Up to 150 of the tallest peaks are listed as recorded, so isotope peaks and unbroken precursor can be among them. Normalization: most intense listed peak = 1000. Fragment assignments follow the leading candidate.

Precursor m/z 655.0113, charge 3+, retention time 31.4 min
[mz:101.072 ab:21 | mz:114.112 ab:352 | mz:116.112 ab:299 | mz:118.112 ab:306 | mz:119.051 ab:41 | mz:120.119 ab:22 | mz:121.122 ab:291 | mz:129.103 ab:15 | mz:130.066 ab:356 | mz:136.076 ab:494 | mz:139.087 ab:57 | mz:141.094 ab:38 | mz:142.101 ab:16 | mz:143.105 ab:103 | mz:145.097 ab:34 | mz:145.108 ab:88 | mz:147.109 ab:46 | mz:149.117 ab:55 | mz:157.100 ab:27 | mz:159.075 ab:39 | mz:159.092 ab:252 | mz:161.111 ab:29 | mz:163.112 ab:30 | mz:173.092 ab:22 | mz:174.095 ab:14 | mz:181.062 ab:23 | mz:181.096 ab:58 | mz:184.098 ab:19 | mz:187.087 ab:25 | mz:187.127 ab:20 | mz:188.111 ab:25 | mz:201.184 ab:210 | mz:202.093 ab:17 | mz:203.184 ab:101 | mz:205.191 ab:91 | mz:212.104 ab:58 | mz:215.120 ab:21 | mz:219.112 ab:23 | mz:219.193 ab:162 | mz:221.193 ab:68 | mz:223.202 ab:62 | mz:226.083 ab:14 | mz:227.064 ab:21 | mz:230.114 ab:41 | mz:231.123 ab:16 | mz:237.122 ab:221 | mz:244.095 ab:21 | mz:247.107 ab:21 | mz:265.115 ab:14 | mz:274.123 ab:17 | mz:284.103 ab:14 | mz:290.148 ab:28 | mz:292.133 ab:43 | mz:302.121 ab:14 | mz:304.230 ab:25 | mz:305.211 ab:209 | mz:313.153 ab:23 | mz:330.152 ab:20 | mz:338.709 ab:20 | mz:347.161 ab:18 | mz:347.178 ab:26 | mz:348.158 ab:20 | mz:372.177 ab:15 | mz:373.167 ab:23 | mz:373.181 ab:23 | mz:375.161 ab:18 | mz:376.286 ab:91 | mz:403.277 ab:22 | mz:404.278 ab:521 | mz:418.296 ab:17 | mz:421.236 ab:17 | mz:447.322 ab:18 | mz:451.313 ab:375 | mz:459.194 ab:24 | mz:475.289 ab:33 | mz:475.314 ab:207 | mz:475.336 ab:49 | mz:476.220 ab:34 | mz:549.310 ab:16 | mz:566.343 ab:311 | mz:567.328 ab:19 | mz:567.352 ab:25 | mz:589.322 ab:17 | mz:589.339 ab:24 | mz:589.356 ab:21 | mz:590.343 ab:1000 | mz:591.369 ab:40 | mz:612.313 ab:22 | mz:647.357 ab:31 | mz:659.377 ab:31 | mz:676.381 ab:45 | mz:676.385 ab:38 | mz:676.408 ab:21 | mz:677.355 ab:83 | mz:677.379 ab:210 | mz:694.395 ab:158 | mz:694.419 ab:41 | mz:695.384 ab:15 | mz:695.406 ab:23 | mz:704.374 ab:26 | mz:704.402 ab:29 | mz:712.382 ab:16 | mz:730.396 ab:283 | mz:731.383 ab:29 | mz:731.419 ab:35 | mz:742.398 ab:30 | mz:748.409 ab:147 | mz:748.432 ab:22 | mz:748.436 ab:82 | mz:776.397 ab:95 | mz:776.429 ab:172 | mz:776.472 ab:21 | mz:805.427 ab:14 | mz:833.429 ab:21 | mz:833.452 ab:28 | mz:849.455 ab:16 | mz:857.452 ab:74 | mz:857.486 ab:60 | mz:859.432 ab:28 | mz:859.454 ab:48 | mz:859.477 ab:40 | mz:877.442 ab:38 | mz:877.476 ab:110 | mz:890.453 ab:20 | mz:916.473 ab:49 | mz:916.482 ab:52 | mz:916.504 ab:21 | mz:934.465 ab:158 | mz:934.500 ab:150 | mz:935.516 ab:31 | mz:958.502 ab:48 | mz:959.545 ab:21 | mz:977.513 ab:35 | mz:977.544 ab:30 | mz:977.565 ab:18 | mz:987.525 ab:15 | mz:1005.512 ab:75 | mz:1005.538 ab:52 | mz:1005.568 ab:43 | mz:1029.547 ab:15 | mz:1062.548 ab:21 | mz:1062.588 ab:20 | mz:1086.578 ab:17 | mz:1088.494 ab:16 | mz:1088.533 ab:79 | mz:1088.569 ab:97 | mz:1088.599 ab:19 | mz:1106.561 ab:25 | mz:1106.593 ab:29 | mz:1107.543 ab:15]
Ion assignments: reporter ion at 114.11; reporter ion at 116.11; reporter ion at 118.11; reporter ion at 120.12; reporter ion at 121.12; Imm-Y at 136.08; int(AT-CO) at 145.10; int(TG) at 159.08; Imm-W at 159.09; int(AT) at 173.09; int(TGA-H2O) at 212.10; int(TGA) at 230.11; int(TY-CO) at 237.12; int(TY-H2O) at 247.11; int(TY) at 265.12; whole tag at 305.21; a1 at 376.29; b1 at 404.28; a2 at 447.32; y1 at 451.31; b2 at 475.31; y2-NH3 at 549.31; y2 at 566.34; b3 at 590.34; y3-H2O at 676.39; y3-NH3 at 677.38; y3 at 694.40; b4 at 776.43; y4 at 857.45; b5-H2O at 859.45; b5 at 877.48; b6-H2O at 916.48; b6 at 934.50; y5 at 958.50; b7-H2O at 987.53; b7 at 1005.54; y6 at 1029.55; y7 at 1086.58; b8-H2O at 1088.57; b8 at 1106.59
Sequence: (itraq8)-VADWTGATYQDK(itraq8) - firm, 99%
Modified residues: an iTRAQ 8-plex tag on the N-terminus and an iTRAQ 8-plex tag on K12 | Elemental formula: C74[13C]14H135N21[15N]2O27 | Mass error: -9.5 ppm | Backbone bonds with an ion: 11 of 11 | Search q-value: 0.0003 | From protein: Eukaryotic translation initiation factor 3 subunit D (EIF3D, A0ABI8AAD7) | Taxon: Felis catus | Neutral mass: 1962.012 Da | Residues the ladder does not order: none

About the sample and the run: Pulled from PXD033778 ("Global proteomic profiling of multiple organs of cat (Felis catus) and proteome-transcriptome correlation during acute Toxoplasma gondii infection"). Origin (species): Felis catus. enzyme=trypsin. MS instrument: TripleTOF 5600.